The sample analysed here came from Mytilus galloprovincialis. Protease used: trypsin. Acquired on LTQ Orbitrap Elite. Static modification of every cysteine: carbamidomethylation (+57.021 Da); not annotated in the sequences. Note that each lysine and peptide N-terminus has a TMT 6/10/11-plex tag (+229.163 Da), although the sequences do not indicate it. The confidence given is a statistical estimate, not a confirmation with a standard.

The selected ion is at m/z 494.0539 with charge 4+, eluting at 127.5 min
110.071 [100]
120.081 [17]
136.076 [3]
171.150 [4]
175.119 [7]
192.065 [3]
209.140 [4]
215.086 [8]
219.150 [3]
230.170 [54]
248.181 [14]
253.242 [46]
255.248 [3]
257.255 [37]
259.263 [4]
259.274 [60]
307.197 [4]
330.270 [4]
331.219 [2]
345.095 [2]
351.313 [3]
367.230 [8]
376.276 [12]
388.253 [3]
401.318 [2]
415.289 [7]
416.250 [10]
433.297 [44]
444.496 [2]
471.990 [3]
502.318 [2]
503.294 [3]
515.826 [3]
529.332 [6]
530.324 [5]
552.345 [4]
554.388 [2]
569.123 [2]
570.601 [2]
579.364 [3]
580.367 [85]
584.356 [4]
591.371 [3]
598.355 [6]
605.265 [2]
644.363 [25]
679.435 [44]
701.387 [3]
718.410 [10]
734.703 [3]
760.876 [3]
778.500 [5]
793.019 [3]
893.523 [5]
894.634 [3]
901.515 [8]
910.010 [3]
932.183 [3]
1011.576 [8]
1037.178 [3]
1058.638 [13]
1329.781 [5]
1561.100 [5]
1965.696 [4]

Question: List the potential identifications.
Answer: WLDGKHVVFGK (prob. 0.99)

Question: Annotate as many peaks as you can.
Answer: 110.071 [imm H]; 120.081 [imm F]; 230.170 [whole tag]; 376.276 [y1]; 388.253 [a1]; 415.289 [y2-H2O]; 416.250 [b1]; 433.297 [y2]; 529.332 [b2]; 552.345 [internal-GKH]; 580.367 [y3]; 598.355 [b6²⁺]; 644.363 [b3]; 679.435 [y4]; 701.387 [b4]; 778.500 [y5]; 1058.638 [b5]

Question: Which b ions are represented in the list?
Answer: b1, b2, b3, b4, b5 and b6.

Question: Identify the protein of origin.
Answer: Peptidyl-prolyl cis-trans isomerase (MGAL_10B068010, A0A8B6GC78), residues 241 to 251 (not unique: other genes encoding it, 1).

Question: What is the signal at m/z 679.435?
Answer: That's y4 at m/z 679.435, in other words the last 4 residues (VFGK), charge 1+.